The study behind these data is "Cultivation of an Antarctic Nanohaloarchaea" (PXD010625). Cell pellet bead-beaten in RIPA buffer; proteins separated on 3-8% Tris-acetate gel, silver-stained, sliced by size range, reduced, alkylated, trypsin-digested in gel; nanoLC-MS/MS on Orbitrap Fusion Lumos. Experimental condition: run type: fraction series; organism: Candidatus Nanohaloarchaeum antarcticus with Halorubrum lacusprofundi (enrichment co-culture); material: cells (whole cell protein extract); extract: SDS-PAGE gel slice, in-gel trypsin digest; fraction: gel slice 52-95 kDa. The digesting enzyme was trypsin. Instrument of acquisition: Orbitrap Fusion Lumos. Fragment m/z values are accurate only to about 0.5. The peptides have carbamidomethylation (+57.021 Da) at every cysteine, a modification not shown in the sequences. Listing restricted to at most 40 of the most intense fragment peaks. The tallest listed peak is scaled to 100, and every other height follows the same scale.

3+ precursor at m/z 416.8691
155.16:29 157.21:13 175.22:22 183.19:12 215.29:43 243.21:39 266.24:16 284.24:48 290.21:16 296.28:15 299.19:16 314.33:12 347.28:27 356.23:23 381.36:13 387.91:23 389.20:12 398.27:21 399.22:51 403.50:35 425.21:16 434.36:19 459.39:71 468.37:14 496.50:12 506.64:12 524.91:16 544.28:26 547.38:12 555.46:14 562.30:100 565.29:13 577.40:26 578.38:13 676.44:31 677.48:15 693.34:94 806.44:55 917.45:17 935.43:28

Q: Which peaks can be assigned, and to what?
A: 284.24 = y_2 +HK | 399.22 = y_3 +D | 562.30 = y_4 +Y | 693.34 = y_5 +M | 347.28 = y_5^2 | 806.44 = y_6 +L | 403.50 = y_6^2 | 935.43 = y_7 +E | 468.37 = y_7^2 | 524.91 = y_8^2 +L | 314.33 = b_3 +EAL | 266.24 = y_2-18 | 544.28 = y_4-18 | 917.45 = y_7-18 | 459.39 = y_7-18^2 | 183.19 = b_2-18 | 296.28 = b_3-18 | 425.21 = b_4-18

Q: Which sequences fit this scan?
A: {"EALELMYDHK": "near certain"}

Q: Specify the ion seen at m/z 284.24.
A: The identity of the m/z 284.24 peak is y_2: the last 2 residues (HK), charge 1+.

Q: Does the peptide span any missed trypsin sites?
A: Missed cleavages: none.

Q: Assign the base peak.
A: The ion observed at m/z 562.30 is y_4. It represents the last 4 residues (YDHK), charge 1+.

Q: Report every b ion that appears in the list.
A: b3.